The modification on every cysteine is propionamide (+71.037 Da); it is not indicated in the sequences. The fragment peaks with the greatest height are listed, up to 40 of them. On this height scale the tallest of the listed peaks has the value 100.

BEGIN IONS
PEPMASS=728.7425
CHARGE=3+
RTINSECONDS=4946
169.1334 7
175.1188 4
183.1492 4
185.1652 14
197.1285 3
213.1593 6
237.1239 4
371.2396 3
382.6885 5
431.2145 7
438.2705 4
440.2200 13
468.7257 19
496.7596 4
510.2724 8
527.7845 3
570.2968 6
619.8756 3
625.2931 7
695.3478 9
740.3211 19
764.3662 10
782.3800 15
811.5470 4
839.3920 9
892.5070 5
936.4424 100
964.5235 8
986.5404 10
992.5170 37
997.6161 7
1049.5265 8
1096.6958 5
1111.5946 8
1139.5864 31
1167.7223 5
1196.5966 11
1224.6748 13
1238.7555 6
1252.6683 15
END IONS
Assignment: VLSTSTDLEAAVADALKKPVR (probable)
Formula: C95H166N26O32 | Matched intensity: 16% | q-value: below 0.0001 | Protein: CLIP-associating protein 1 (CLASP1, Q7Z460) | Position in protein: 793-813 | Precursor neutral mass: 2183.206 Da | Residues whose order the peaks leave open: V1-L2, S3-T4, S5-E9, A13-D14, A15-K18, P19-V20
Assigned peaks:
y1 +R: 175.12
y3 +PV: 371.24
y7: 811.55
y9 +AD: 997.62
y10 +V: 1096.70
y11 +A: 1167.72
y12 +A: 1238.76
y12(2+): 619.88
y17(2+): 892.51
y19(2+) +ST: 986.54
b2 +VL: 213.16
a2: 185.17

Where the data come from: Material from Homo sapiens was analysed. For digestion, trypsin was used. Fragmentation: HCD; instrument: Q Exactive HF.